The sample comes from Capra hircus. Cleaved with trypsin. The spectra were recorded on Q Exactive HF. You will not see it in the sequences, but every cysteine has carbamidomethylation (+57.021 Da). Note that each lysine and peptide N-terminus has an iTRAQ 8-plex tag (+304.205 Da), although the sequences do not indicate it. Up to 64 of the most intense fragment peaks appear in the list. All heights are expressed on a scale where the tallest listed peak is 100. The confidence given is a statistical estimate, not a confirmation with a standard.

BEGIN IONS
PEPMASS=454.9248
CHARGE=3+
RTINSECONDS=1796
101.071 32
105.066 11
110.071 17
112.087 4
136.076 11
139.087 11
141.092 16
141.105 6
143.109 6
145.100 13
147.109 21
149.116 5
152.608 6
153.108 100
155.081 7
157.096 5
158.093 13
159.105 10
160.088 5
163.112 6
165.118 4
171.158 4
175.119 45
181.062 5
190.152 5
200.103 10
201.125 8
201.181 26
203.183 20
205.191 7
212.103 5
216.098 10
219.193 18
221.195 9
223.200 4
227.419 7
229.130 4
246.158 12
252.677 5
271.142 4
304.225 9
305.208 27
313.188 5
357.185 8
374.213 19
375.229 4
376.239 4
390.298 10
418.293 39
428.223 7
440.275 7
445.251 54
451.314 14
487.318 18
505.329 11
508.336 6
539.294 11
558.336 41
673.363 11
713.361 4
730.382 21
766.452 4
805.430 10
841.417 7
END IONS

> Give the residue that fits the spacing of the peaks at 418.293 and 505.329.
The spacing of 87.036 matches serine (S), whose residue mass is 87.032.

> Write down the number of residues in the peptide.
Number of residues: 10.

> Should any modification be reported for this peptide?
No modification to report.

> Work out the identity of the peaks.
175.119: y1; 246.158: y2; 374.213: y3; 445.251: y4; 558.336: y5; 673.363: y6; 730.382: y7; 418.293: b1; 505.329: b2; 805.430: b5; 158.093: y1-NH3; 229.130: y2-NH3; 357.185: y3-NH3; 428.223: y4-NH3; 713.361: y7-NH3; 841.417: y8-NH3; 487.318: b2-H2O; 390.298: a1; 271.142: internal AQA; 313.188: internal IAQ; 101.071: immonium Q; 112.087: immonium R-NH3

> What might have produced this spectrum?
LSQGDIAQAR, probability 99%

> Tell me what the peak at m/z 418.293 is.
Peak at m/z 418.293, assigned b1: the first residue (L), charge 1+.